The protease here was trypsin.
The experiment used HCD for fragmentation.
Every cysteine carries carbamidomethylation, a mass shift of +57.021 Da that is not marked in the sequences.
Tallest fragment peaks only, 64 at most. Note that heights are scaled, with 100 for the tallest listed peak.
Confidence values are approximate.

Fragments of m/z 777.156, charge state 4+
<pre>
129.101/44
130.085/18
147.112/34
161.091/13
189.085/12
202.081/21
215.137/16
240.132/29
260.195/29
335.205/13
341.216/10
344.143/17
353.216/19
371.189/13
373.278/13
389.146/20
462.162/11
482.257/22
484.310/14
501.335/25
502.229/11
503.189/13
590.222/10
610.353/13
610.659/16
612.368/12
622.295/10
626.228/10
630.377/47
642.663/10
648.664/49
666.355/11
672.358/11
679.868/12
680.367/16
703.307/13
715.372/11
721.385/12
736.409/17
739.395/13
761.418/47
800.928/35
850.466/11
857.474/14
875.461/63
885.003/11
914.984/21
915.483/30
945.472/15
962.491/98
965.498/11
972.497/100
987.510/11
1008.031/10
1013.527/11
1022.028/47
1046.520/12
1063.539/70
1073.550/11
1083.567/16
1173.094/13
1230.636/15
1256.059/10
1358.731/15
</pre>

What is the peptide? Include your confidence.
[Gln->pyro-Glu]-QKLEKEKSEFKLELDDVTSNMEQIIK
Match probability: 0.99

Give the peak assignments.
147.112 [y1] | 260.195 [y2] | 373.278 [y3] | 501.335 [y4] | 630.377 [y5] | 761.418 [y6] | 875.461 [y7] | 962.491 [y8] | 1063.539 [y9] | 240.132 [b2] | 353.216 [b3] | 482.257 [b4] | 610.353 [b5] | 739.395 [b6] | 1083.567 [b9] | 1230.636 [b10] | 1358.731 [b11] | 679.868 [b11++] | 736.409 [b12++] | 800.928 [b13++] | 857.474 [b14++] | 914.984 [b15++] | 972.497 [b16++] | 648.664 [b16+++] | 1022.028 [b17++] | 715.372 [b18+++] | 1173.094 [b20++] | 129.101 [y1-H2O] | 130.085 [y1-NH3] | 484.310 [y4-NH3] | 612.368 [y5-H2O] | 945.472 [y8-NH3] | 1046.520 [y9-NH3] | 335.205 [b3-H2O] | 721.385 [b6-H2O] | 850.466 [b7-NH3] | 1013.527 [b17-NH3++] | 161.091 [TS-CO internal] | 189.085 [TS internal] | 202.081 [SN internal] | 344.143 [LDD internal] | 371.189 [EQI internal] | 389.146 [MEQ internal] | 462.162 [SNME internal] | 502.229 [MEQI internal] | 503.189 [NMEQ internal] | 680.367 [b11++ iso1] | 915.483 [b15++ iso1]

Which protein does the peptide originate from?
Myosin-6 (MYH6, P13533), residues 1217 to 1242; the same sequence is also encoded elsewhere (other genes: 1).

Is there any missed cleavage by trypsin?
4: after K2, K5, K7 and K11.

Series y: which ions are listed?
y1, y2, y3, y4, y5, y6, y7, y8 and y9.

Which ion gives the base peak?
m/z 972.497 = b16++; the first 16 residues (QKLEKEKSEFKLELDD), charge 2+.